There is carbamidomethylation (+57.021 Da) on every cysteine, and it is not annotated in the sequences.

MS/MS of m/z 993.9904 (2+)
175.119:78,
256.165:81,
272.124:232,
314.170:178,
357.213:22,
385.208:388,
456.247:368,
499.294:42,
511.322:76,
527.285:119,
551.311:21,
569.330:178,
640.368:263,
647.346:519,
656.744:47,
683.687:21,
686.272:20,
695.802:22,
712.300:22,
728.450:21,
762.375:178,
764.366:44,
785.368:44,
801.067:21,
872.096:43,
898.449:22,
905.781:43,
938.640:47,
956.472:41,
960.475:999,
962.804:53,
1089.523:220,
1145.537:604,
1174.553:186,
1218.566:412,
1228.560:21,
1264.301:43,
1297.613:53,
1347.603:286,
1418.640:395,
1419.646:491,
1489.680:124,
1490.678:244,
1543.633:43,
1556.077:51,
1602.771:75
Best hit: IAAELAAEEQ(deam)PTDATASAAR (prob. 90%)
Formula: C82H135N23O34
Calculated monoisotopic mass: 1985.9542 Da
Precursor mass error: +6.1 ppm
Intensity explained: 69%
Bond coverage: 11 of 19
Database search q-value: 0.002
Precursor neutral mass: 1985.966 Da
Residues the ladder does not order: I1-A3, P11-T12, A14-A19
Assignments: y10 960.475; y7 647.346; y14 13C 1419.646; y12 1218.566; y14 1418.640; b4 385.208; y13 1347.603; b7 640.368; AAE internal 272.124; y11 1089.523; AEL internal 314.170; y8 762.375; b6 569.330; y15 1489.680; b3 256.165; y1 175.119; y16 1602.771; a4 357.213; b9 898.449

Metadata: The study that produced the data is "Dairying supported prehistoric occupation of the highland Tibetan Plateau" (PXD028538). Paleoproteomic study of ancient dental calculus from 40 individuals at archaeological sites across the interior Tibetan Plateau, spanning the late Neolithic to the Imperial period, to trace the onset of dairy consumption. Individuals were grouped by whether they came from arable or non-arable (high-altitude steppe) regions. Extraction blanks and ancient sheep bone positive controls were processed with each of five extraction batches. Recorded for this sample: extract: SP3 protein extraction, tryptic peptides. The protease here was trypsin. What were the spectra measured on? Q Exactive.